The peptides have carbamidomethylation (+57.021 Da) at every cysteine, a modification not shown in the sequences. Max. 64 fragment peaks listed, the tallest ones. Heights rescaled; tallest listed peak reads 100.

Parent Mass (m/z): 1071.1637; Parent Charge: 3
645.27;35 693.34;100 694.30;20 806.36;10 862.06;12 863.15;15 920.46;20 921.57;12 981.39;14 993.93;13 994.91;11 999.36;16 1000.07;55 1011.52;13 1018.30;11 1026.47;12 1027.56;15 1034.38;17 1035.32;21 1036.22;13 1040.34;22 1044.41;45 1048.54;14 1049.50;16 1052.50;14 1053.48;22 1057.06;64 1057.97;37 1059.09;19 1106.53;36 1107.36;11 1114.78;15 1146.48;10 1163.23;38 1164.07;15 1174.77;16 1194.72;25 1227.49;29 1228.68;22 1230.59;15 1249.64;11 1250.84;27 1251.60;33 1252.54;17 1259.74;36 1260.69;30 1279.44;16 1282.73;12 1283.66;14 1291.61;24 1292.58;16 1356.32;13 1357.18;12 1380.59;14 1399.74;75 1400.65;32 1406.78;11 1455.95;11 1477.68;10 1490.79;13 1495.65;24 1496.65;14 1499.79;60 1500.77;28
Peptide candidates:
1) LVSLSEQELVDCDKVDEGCNGGLPSQAYK at M+1, 55%
2) LVSLSEQ(deam)ELVDCDKVDEGCNGGLPSQAYK, 10%
Either deamidation, or the instrument picked a heavier isotope.
Neutral mass: 3210.469 Da (M+1 peak)
Assignments, assuming the first: 693.34 [y6], 1399.74 [y25²⁺], 1057.06 [y19²⁺], 1499.79 [y27²⁺], 1163.23 [y21²⁺], 1106.53 [y20²⁺], 1259.74 [b23²⁺], 1251.60 [y12], 1227.49 [y22²⁺], 1495.65 [y14], 1291.61 [y23²⁺], 694.30 [y6 13C], 920.46 [y9], 1252.54 [y12 13C], 1034.38 [y10], 999.36 [y18²⁺ or b9], 1174.77 [b21²⁺], 1380.59 [y13], 1496.65 [y14 13C], 1356.32 [y24²⁺], 862.06 [y16²⁺], 921.57 [y9 13C], 1406.78 [b26-H2O²⁺], 1146.48 [b20²⁺], 806.36 [y7]

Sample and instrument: The biological material was derived from Magallana gigas. Conditions of this sample: material: gill mitochondria; extract: phosphoprotein-enriched mitochondrial proteins. Digest: trypsin. Low-resolution MS/MS; allow 0.5 m/z on fragment masses.